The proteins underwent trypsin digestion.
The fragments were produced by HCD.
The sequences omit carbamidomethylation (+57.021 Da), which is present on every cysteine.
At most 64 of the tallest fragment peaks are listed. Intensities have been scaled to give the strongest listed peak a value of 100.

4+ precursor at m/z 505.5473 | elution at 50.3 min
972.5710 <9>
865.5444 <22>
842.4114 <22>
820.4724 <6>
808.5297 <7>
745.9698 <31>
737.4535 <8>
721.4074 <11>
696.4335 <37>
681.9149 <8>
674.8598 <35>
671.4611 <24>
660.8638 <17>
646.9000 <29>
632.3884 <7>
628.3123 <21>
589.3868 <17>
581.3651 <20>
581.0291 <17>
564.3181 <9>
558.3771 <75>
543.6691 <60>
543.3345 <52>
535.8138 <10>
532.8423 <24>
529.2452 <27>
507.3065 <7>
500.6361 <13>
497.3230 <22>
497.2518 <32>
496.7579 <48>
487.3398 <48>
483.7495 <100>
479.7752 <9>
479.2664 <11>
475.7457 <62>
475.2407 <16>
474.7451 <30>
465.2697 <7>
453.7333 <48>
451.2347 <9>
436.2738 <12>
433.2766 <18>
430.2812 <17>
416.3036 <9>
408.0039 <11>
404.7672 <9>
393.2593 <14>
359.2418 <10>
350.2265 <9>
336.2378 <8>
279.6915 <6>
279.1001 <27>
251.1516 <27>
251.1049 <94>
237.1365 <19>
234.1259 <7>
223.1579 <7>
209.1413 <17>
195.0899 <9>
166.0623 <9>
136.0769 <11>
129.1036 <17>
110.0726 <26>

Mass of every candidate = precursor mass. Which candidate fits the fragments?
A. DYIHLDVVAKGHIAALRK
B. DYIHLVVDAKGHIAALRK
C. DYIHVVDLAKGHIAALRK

Final answer: C, DYIHVVDLAKGHIAALRK. In terms of matched b and y ions, the counts are 18 for A, 18 for B and 24 for C.

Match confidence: 0.99
Assignments: 251.1049 -> a2; 558.3771 -> y5; 543.6691 -> y15+++ isotope; 543.3345 -> y15+++; 487.3398 -> y4; 696.4335 -> y13++; 674.8598 -> b12++; 745.9698 -> y14++; 646.9000 -> y12++; 251.1516 -> int(IH); 279.1001 -> b2; 529.2452 -> b4; 110.0726 -> H immonium; 532.8423 -> y10++; 671.4611 -> y6; 842.4114 -> b7; 865.5444 -> y8; 497.3230 -> y9++; 628.3123 -> b5; 581.3651 -> y16+++ isotope; 237.1365 -> int(HV); 433.2766 -> y8++; 589.3868 -> y11++; 129.1036 -> y1-H2O; 209.1413 -> int(HV-CO); 581.0291 -> y16+++; 393.2593 -> y11+++; 436.2738 -> int(KGHI); 136.0769 -> Y immonium; 451.2347 -> int(HVVD); 416.3036 -> y3; 195.0899 -> int(GH); 404.7672 -> y7++; 336.2378 -> y6++; 737.4535 -> y14-NH3++; 223.1579 -> int(IH-CO); 808.5297 -> y7; 279.6915 -> y5++